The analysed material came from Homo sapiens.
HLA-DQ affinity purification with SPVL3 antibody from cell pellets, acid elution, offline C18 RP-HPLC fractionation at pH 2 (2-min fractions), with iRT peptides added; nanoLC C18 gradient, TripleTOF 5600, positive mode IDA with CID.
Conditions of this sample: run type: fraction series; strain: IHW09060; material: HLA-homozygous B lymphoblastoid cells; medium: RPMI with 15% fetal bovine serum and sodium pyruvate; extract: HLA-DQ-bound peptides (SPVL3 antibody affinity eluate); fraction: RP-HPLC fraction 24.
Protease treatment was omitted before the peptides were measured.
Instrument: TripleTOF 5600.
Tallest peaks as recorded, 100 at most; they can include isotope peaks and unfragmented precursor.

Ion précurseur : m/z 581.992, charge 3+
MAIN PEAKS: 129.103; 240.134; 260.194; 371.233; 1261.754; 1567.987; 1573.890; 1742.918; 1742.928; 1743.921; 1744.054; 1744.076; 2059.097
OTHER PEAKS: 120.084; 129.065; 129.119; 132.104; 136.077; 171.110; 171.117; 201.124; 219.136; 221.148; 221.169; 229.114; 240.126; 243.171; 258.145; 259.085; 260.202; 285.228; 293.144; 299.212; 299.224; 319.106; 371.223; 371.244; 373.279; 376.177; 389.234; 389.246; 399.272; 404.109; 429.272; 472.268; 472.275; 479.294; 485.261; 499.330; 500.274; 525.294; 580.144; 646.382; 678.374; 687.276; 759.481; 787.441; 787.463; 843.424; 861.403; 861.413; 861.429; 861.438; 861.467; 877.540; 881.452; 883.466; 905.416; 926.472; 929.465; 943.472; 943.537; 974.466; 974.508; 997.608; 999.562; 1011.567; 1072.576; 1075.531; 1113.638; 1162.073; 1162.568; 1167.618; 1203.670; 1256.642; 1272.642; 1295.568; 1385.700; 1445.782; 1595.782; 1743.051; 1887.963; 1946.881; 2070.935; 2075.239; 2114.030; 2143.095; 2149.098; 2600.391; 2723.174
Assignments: 132.10 (y1 +L), 260.19 (y2 +K), 389.23 (y3 +E), 861.41 (y7), 974.51 (y8 +I), 1075.53 (y9 +T), 1203.67 (y10 +K), 1445.78 (y12 +LE), 1573.89 (y13 +K), 787.44 (y13++), 525.29 (y13+++), 171.11 (b2 +VA), 299.21 (b3 +K), 1113.64 (b10), 678.37 (b12++ +LE), 243.17 (y2-NH3), 371.23 (y3-H2O), 500.27 (y4-H2O), 843.42 (y7-H2O)
Peptide call: VAKLEKTIDDLEEKL, almost certain
PTMs: none
Molecular formula: C77H134N18O27
Intensity explained: 19%
Bonds covered: 10 of 14
Protein: Tropomyosin alpha-4 chain (TPM4, P67936)
Location: 210-224
Protein's organism: Homo sapiens
Neutral mass: 1742.954 Da
Order not fixed by the main ion series: V1-A2, L4-E5, L11-E12